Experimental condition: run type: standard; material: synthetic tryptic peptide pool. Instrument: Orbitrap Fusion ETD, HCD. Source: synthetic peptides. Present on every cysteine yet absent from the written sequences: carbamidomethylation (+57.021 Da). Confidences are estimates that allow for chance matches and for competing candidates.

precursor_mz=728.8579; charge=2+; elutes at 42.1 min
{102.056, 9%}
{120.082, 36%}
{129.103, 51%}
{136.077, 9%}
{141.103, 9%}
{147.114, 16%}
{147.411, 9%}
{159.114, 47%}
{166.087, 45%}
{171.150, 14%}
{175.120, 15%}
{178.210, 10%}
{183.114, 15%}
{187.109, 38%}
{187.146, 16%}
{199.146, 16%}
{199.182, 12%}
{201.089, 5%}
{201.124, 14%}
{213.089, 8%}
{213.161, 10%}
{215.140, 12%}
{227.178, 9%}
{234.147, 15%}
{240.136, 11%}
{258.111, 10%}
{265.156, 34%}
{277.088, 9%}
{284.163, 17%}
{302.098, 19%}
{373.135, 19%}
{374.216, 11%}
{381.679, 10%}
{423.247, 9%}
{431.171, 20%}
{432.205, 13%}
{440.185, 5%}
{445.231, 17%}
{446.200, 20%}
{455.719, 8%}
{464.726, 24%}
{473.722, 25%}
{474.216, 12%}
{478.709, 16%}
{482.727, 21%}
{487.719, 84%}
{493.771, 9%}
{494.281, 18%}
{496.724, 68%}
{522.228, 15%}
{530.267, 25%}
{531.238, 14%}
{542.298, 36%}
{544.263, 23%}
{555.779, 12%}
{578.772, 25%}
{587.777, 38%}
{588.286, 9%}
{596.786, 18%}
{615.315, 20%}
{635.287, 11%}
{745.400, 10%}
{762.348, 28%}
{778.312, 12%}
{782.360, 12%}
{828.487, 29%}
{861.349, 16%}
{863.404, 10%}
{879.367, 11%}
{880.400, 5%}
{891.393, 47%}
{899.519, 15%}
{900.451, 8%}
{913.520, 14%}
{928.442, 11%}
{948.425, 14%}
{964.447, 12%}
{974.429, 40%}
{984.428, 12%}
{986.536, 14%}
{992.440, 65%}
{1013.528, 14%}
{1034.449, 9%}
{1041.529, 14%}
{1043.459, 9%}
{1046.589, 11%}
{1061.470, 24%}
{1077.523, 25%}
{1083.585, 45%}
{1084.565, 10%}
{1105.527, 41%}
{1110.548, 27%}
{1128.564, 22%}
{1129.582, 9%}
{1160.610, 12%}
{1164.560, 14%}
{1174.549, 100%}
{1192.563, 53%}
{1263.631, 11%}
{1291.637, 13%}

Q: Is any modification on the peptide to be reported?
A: Yes, the peptide carries oxidation on M6.

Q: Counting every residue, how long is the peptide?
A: 12 residues in total.

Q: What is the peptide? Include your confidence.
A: ISREEM(ox)ETLSVF
Match probability: 99%

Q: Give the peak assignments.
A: 102.056 -> imm. E; 120.082 -> imm. F; 159.114 -> internal-SV-CO; 166.087 -> y1+; 183.114 -> b2-H2O+; 187.109 -> internal-SV; 187.146 -> internal-TL-CO; 201.124 -> b2+; 215.140 -> internal-TL; 265.156 -> y2+; 277.088 -> internal-EM(ox); 381.679 -> b6++; 446.200 -> b7++; 487.719 -> b8-H2O++; 496.724 -> b8++; 544.263 -> b9-H2O++; 587.777 -> b10-H2O++; 588.286 -> b10-H2O++ isotope; 596.786 -> b10++; 615.315 -> b5+; 762.348 -> b6+; 863.404 -> a7+; 891.393 -> b7+; 928.442 -> b8-CH4SO+; 964.447 -> a8+; 974.429 -> b8-H2O+; 992.440 -> b8+; 1041.529 -> b9-CH4SO+; 1077.523 -> a9+; 1105.527 -> b9+; 1128.564 -> b10-CH4SO+; 1129.582 -> b10-CH4SO+ isotope; 1164.560 -> a10+; 1174.549 -> b10-H2O+; 1192.563 -> b10+; 1263.631 -> a11+; 1291.637 -> b11+